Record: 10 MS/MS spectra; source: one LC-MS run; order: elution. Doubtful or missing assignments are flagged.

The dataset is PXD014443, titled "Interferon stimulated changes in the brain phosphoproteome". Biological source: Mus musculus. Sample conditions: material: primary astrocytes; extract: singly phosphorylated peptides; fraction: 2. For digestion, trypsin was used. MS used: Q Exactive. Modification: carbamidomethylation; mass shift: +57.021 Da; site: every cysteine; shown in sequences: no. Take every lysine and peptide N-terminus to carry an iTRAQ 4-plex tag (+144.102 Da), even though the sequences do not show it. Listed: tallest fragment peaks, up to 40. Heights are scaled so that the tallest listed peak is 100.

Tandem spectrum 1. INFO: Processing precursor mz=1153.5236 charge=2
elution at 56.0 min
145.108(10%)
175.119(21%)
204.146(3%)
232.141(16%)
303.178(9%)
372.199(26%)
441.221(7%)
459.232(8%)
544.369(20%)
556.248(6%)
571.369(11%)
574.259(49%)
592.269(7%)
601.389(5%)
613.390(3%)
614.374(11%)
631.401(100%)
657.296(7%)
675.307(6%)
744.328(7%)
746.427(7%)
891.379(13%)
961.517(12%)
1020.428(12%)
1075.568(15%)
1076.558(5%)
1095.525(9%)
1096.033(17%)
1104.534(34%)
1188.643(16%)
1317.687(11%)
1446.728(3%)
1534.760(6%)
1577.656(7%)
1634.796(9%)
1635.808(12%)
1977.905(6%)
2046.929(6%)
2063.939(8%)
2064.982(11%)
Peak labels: 175.119 (y1 +R), 544.369 (y3 +PK), 631.401 (y4 +S), 746.427 (y5 +D), 961.517 (y7 +SQ), 1075.568 (y8 +N), 1188.643 (y9 +L), 1317.687 (y10 +E), 1446.728 (y11 +E), 1634.796 (y13 +TS), 232.141 (b1 +S), 303.178 (b2 +A), 613.390 (y4-H2O), 614.374 (y4-NH3), 372.199 (b3-H3PO4), 459.232 (b4-H3PO4), 574.259 (b5-H3PO4), 675.307 (b6-H3PO4), 891.379 (b8-H3PO4), 1020.428 (b9-H3PO4), 1577.656 (b14-H3PO4), 204.146 (a1), 1104.534 (p-H3PO4 2+), 145.108 (whole tag), 1635.808 (y13 M+1)
Possible sequences:
#1 SAS(+79.97)SDTSEELNSQDSPKR [uncertain, 50%]
#2 SASSDT(+79.97)SEELNSQDSPKR [outside chance, 20%]
#3 SASS(+79.97)DTSEELNSQDSPKR [outside chance, 15%]
#4 SASSDTS(+79.97)EELNSQDSPKR [outside chance, 15%]
Same sequence; the site is what is uncertain.
Protein match: Na(+)/H(+) exchange regulatory cofactor NHE-RF1 (Nherf1, P70441)
Location: 283-300
Species: Mus musculus

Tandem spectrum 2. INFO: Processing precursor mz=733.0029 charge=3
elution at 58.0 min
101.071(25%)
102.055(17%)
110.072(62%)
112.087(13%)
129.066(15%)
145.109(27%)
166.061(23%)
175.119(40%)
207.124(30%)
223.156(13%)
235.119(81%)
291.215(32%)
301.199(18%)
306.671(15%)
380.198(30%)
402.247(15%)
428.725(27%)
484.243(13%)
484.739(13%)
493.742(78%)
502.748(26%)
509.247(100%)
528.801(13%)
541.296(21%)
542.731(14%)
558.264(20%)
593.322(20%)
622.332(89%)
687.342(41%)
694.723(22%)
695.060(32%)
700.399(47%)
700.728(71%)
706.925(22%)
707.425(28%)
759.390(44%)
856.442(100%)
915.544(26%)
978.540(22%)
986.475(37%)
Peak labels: 175.119 (y1 +R), 509.247 (y4 +GNY), 622.332 (y5 +I), 759.390 (y6 +H), 380.198 (y6 2+), 856.442 (y7 +P), 428.725 (y7 2+), 542.731 (b9 2+), 484.243 (y8-NH3 2+), 541.296 (b4-H3PO4), 306.671 (b5-H3PO4 2+), 986.475 (b9-H3PO4), 493.742 (b9-H3PO4 2+), 558.264 (b10-H3PO4 2+), 207.124 (int(PH-CO)), 235.119 (int(PH)), 101.071 (Imm-Q), 102.055 (Imm-E), 110.072 (Imm-H), 112.087 (Imm-R-NH3), 145.109 (whole tag)
Possible sequences:
#1 GRNS(+79.97)ATSADEQPHIGNYR [probable, 90%]
Theoretical neutral mass: 2195.9831 Da
Precursor error: +1.7 ppm
Matched intensity: 64%
Protein match: Serine/threonine-protein kinase MARK2 (Mark2, Q05512)
Location: 37-54
Species: Mus musculus

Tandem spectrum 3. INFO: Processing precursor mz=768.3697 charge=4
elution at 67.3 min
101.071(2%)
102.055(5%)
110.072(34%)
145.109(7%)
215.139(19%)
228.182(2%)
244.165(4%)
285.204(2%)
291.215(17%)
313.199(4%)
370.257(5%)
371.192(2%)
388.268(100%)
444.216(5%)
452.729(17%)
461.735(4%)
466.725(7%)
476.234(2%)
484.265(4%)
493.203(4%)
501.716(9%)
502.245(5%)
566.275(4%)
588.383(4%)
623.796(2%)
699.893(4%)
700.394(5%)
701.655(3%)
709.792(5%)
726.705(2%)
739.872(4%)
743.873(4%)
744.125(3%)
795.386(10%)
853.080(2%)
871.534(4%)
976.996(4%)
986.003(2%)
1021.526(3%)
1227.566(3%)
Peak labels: 291.215 (y1 +K), 388.268 (y2 +P), 588.383 (y4 +SI), 871.534 (y7 +PSV), 699.893 (y11 2+), 726.705 (y18 3+), 370.257 (y2-H2O), 976.996 (y16-NH3 2+), 313.199 (b2-H3PO4), 795.386 (b7-H3PO4), 466.725 (b8-H3PO4 2+), 502.245 (b9-H3PO4 2+), 566.275 (b10-H3PO4 2+), 743.873 (p-H3PO4 4+), 371.192 (int(PSVS)), 101.071 (Imm-Q), 102.055 (Imm-E), 110.072 (Imm-H), 145.109 (whole tag), 700.394 (y11 2+ M+1), 744.125 (p-H3PO4 4+ M+1)
Possible sequences:
#1 S(+79.97)VSHGSNHAQNAEEQRNEPSVSIPK [favoured, 70%]
#2 SVSHGS(+79.97)NHAQNAEEQRNEPSVSIPK [outside chance, 10%]
#3 SVS(+79.97)HGSNHAQNAEEQRNEPSVSIPK [outside chance, 10%]
Same sequence; the site is what is uncertain.
Protein match: Protein PRRC2C (Prrc2c, Q3TLH4)
Location: 899-923
Species: Mus musculus

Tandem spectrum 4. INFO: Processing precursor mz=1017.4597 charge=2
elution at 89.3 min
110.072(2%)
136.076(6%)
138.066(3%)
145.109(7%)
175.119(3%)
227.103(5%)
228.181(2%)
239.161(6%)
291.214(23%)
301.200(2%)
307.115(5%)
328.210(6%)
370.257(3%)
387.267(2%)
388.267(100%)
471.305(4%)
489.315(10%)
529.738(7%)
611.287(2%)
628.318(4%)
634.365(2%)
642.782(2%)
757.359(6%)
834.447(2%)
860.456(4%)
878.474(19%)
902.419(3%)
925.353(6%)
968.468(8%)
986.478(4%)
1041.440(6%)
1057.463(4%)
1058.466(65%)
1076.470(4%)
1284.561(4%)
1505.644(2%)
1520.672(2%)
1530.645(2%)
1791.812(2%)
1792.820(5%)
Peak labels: 291.214 (y1 +K), 388.267 (y2 +P), 489.315 (y3 +T), 878.474 (y6 +PEY), 370.257 (y2-H2O), 471.305 (y3-H2O), 634.365 (y4-H2O), 860.456 (y6-H2O), 628.318 (b4-H3PO4), 757.359 (b5-H3PO4), 1058.466 (b7-H3PO4), 529.738 (b7-H3PO4 2+), 1284.561 (b9-H3PO4), 642.782 (b9-H3PO4 2+), 968.468 (p-H3PO4 2+), 227.103 (int(PE)), 136.076 (Imm-Y), 145.109 (whole tag)
Possible sequences:
#1 S(+79.97)REEEWDPEYTPK [secure, 99%]
Theoretical neutral mass: 2032.9023 Da
Precursor error: +1.3 ppm
Matched intensity: 80%
Protein match: Thyroid hormone receptor-associated protein 3 (Thrap3, Q569Z6)
Location: 860-872
Species: Mus musculus

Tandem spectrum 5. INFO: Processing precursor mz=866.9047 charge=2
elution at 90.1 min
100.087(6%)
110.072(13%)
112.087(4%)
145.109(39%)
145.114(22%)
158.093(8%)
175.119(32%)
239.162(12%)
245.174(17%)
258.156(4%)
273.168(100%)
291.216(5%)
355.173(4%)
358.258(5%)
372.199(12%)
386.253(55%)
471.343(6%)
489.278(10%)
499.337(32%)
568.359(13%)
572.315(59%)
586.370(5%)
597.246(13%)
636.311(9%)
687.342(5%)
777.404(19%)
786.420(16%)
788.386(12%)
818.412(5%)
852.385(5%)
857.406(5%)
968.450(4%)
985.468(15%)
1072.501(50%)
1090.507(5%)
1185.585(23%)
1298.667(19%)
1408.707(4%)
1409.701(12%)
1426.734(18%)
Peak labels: 175.119 (y1 +R), 636.311 (y5), 852.385 (y7 +TD), 273.168 (b1 +Q), 386.253 (b2 +I), 499.337 (b3 +L), 586.370 (b4 +S), 158.093 (y1-NH3), 258.156 (y2-CH4SO), 372.199 (y3-CH4SO), 572.315 (y5-CH4SO), 687.342 (y6-CH4SO), 788.386 (y7-CH4SO), 568.359 (b4-H2O), 245.174 (a1), 358.258 (a2), 471.343 (a3), 112.087 (Imm-R-NH3), 145.109 (whole tag)
Possible sequences:
#1 QILSQS(+79.97)TDSLNM(+15.99)R [favoured, 80%]
#2 QILS(+79.97)QSTDSLNM(+15.99)R [outside chance, 10%]
Same sequence; the site is what is uncertain.
Protein match: Rho guanine nucleotide exchange factor 2 (Arhgef2, Q60875)
Location: 169-181
Species: Mus musculus

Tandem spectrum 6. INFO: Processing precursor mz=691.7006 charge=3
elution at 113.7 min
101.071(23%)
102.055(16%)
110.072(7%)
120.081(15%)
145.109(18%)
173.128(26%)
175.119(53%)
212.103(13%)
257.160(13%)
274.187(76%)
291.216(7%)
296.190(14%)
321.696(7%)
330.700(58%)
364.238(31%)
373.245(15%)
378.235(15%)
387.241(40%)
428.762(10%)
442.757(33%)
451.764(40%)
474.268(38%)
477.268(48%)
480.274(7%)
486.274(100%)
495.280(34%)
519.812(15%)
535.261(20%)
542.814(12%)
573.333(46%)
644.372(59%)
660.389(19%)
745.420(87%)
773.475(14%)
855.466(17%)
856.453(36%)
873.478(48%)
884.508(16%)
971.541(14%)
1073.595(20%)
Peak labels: 175.119 (y1 +R), 274.187 (y2 +V), 474.268 (y4 +AE), 573.333 (y5 +V), 644.372 (y6 +A), 745.420 (y7 +T), 873.478 (y8 +Q), 1073.595 (y10 +SL), 296.190 (b3 2+ +KSS), 257.160 (y2-NH3), 855.466 (y8-H2O), 856.453 (y8-NH3), 660.389 (b4-H3PO4), 330.700 (b4-H3PO4 2+), 773.475 (b5-H3PO4), 387.241 (b5-H3PO4 2+), 451.764 (b6-H3PO4 2+), 495.280 (b7-H3PO4 2+), 535.261 (b7-H2O 2+), 101.071 (Imm-Q), 102.055 (Imm-E), 145.109 (whole tag)
Possible sequences:
#1 KSSS(+79.97)LESLQTAVAEVR [probable, 90%]
#2 KSS(+79.97)SLESLQTAVAEVR [outside chance, 5%]
Same sequence; the site is what is uncertain.
Theoretical neutral mass: 2072.0758 Da
Precursor error: +2.0 ppm
Matched intensity: 67%
Protein match: Partitioning defective 3 homolog B (Pard3b, Q9CSB4)
Location: 743-758
Species: Mus musculus

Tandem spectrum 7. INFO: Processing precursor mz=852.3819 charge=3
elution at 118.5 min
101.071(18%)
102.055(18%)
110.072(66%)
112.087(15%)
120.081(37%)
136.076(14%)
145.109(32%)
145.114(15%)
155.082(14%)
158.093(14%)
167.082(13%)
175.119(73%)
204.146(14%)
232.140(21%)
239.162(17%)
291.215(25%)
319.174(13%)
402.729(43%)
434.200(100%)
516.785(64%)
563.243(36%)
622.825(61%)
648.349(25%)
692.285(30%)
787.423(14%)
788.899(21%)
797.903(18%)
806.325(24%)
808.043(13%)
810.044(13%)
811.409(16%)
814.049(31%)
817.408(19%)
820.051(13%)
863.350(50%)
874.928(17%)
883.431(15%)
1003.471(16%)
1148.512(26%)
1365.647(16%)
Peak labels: 175.119 (y1 +R), 648.349 (y6), 402.729 (y7 2+ +R), 516.785 (y9 2+ +LD), 622.825 (y11 2+ +PD), 232.140 (b1 +S), 319.174 (b2 +S), 434.200 (b3 +D), 563.243 (b4 +E), 692.285 (b5 +E), 806.325 (b6 +N), 863.350 (b7 +G), 158.093 (y1-NH3), 787.423 (y7-NH3), 797.903 (y15-H3PO4 2+), 883.431 (y17-H3PO4 2+), 204.146 (a1), 155.082 (int(GP)), 102.055 (Imm-E), 112.087 (Imm-R-NH3), 145.109 (whole tag)
Possible sequences:
#1 SSDEENGPPSS(+79.97)PDLDRIAASMR [probable, 85%]
#2 SSDEENGPPS(+79.97)SPDLDRIAASMR [outside chance, 15%]
Same sequence; the site is what is uncertain.
Theoretical neutral mass: 2554.1129 Da
Precursor error: +4.3 ppm
Matched intensity: 63%
Protein match: Proline-rich AKT1 substrate 1 (Akt1s1, Q9D1F4)
Location: 203-224
Species: Mus musculus

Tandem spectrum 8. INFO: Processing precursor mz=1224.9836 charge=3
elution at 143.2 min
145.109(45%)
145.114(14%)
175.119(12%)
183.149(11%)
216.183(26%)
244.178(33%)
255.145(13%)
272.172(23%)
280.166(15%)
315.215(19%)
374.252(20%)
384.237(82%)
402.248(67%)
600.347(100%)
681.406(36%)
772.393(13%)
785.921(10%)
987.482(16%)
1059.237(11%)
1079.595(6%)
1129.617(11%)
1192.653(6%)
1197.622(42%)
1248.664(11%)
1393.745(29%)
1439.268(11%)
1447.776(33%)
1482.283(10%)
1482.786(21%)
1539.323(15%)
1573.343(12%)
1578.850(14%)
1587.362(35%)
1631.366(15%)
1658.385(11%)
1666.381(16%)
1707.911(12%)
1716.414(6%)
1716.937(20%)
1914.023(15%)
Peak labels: 175.119 (y1 +R), 272.172 (y2 +P), 600.347 (y5 +LSQ), 772.393 (y7 +GD), 987.482 (y9 +SQ), 1197.622 (y11 +PL), 1393.745 (y13 +PV), 1129.617 (y22 2+), 1248.664 (y24 2+ +TH), 1447.776 (y28 2+), 244.178 (b1 +V), 315.215 (b2 +A), 402.248 (b3 +S), 255.145 (y2-NH3), 1439.268 (y28-NH3 2+), 1482.283 (y29-H3PO4 2+), 1587.362 (y31-H3PO4 2+), 1666.381 (y33-H3PO4 2+), 384.237 (b3-H2O), 681.406 (b6-H3PO4), 216.183 (a1), 374.252 (a3), 145.109 (whole tag), 1482.786 (y29-H3PO4 2+ M+1)
Possible sequences:
#1 VASPLS(+79.97)PTSLTHTSRPPAALAPVPLSQGDLSQPR [probable, 85%]
#2 VAS(+79.97)PLSPTSLTHTSRPPAALAPVPLSQGDLSQPR [outside chance, 5%]
Same sequence; the site is what is uncertain.
Theoretical neutral mass: 3671.9158 Da
Precursor error: +3.6 ppm
Matched intensity: 79%
Protein match: PHD finger protein 23 (Phf23, Q8BSN5)
Location: 145-178
Species: Mus musculus

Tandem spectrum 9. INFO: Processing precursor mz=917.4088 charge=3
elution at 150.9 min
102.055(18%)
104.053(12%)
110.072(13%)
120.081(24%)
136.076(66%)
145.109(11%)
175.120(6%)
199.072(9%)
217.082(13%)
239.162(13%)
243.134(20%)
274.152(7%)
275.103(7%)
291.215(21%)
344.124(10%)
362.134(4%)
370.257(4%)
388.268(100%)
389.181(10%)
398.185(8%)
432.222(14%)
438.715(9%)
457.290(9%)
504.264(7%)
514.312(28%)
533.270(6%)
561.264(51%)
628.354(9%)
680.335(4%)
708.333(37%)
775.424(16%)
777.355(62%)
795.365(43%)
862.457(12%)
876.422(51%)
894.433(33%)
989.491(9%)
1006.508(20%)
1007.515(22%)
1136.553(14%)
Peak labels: 291.215 (y1 +K), 388.268 (y2 +P), 274.152 (b1 +E), 432.222 (b3 +SA), 561.264 (b4 +E), 708.333 (b5 +F), 795.365 (b6 +S), 894.433 (b7 +V), 1007.515 (b8 +L), 1136.553 (b9 +E), 370.257 (y2-H2O), 457.290 (y3-H3PO4), 514.312 (y4-H3PO4), 628.354 (y5-H3PO4), 775.424 (y6-H3PO4), 862.457 (y7-H3PO4), 1006.508 (y9-H3PO4), 777.355 (b6-H2O), 876.422 (b7-H2O), 533.270 (a4), 680.335 (a5), 199.072 (int(SE-H2O)), 217.082 (int(SE)), 243.134 (int(LE)), 102.055 (Imm-E), 104.053 (Imm-M), 120.081 (Imm-F), 136.076 (Imm-Y), 145.109 (whole tag)
Possible sequences:
#1 ESAEFSVLEYSEMGSSFNGS(+79.97)PK [secure, 99%]
Theoretical neutral mass: 2749.2074 Da
Precursor error: -1.0 ppm
Matched intensity: 88%
Protein match: Reticulon-4 (Rtn4, Q99P72)
Location: 272-293
Species: Mus musculus

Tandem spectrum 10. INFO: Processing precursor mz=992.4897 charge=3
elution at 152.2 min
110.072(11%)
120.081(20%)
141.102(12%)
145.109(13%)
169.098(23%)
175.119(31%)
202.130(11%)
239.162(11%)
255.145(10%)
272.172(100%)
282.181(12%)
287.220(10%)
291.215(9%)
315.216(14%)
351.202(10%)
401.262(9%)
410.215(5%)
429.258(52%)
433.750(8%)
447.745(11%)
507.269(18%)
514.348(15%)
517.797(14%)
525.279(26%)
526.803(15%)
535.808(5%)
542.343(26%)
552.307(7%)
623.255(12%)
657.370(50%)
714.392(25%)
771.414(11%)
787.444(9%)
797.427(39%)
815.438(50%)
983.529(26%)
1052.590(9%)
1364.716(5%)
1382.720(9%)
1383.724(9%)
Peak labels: 175.119 (y1 +R), 272.172 (y2 +P), 623.255 (y5 +PSS(+79.97)), 202.130 (b1 +G), 315.216 (b2 +L), 429.258 (b3 +N), 542.343 (b4 +L), 657.370 (b5 +D), 714.392 (b6 +G), 815.438 (b7 +T), 983.529 (b9 +PA), 255.145 (y2-NH3), 525.279 (y5-H3PO4), 1052.590 (y9-H3PO4), 526.803 (y9-H3PO4 2+), 797.427 (b7-H2O), 287.220 (a2), 401.262 (a3), 514.348 (a4), 787.444 (a7), 141.102 (int(PA-CO)), 169.098 (int(PA)), 282.181 (int(PAL)), 120.081 (Imm-F), 145.109 (whole tag)
Possible sequences:
#1 GLNLDGTPALSTLGGFS(+79.97)PASKPSS(+79.97)PR [uncertain, 55%]
#2 GLNLDGTPALS(+79.97)TLGGFSPASKPSS(+79.97)PR [outside chance, 20%]
#3 GLNLDGTPALST(+79.97)LGGFSPASKPSS(+79.97)PR [outside chance, 10%]
Same sequence; the site is what is uncertain.
Protein match: Cyclin-L1 (Ccnl1, Q52KE7)
Location: 325-350
Species: Mus musculus